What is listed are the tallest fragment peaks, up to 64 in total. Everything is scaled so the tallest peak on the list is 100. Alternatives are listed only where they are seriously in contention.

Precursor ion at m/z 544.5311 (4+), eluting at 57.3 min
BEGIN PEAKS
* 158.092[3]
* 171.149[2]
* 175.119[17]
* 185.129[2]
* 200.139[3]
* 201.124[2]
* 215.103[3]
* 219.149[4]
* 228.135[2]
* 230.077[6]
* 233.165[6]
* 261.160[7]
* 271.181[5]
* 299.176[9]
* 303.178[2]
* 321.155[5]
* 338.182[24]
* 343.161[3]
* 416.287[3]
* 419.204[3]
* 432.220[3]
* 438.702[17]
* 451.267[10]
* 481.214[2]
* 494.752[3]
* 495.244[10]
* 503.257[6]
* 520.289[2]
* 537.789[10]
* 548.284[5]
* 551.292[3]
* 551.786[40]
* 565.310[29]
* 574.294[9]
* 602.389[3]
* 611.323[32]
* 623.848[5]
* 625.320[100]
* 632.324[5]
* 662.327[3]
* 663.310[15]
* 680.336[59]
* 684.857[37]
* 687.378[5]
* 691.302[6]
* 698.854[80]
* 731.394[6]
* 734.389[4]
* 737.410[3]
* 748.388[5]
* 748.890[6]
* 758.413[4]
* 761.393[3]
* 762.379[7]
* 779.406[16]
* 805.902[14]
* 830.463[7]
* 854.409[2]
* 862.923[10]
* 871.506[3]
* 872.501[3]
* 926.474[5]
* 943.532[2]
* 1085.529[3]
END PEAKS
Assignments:
mz,ion
625.320,b10++
698.854,b11++
680.336,y5
551.786,b9++
565.310,y4
338.182,y2
438.702,b7++
175.119,y1
779.406,y6
663.310,y5-NH3
805.902,b13++
451.267,y3
495.244,b8++
862.923,b14++
762.379,y6-NH3
261.160,int. LF
233.165,int. LF-CO
748.890,b12++ isotope
230.077,int. DN
321.155,y2-NH3
926.474,y7
548.284,y4-NH3
748.388,b12++
419.204,b3
200.139,int. NI-CO
215.103,int. VD
761.393,y6-H2O
158.092,y1-NH3
343.161,int. DNI
662.327,y5-H2O
1085.529,b9-NH3
854.409,b14-NH3++
228.135,int. NI
Top hit: FRDEGRDILFFVDNIYR - high
Chemical formula: C100H147N27O28
Calculated mass: 2174.0909 Da
Bonds covered: 11 of 16
Protein: ATP synthase subunit beta (atpD, Q0K5M7)
Position in protein: 237-253
Species: Cupriavidus necator
Order not shown by the fragments: F1-D3, E4-D7
Probable second peptide in the scan: STTAVNLALALAAEGAR [z=3] - y3 303.178, y4 432.220, y5 503.257, y6 574.294, y7 687.378, y8 758.413, y9 871.506

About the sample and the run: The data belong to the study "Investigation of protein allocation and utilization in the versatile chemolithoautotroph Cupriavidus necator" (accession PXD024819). The sample under study is from Cupriavidus necator H16. Experimental condition: strain: H16 (DSM 428); genome: GCA_000009285.2; material: whole cells; setting: chemostat steady state; medium: minimal medium, ammonium limitation (fructose carbon source); dilution rate: 0.25 per hour. The digest was prepared with trypsin. The instrument in this experiment was Q Exactive HF; ions were fragmented by HCD.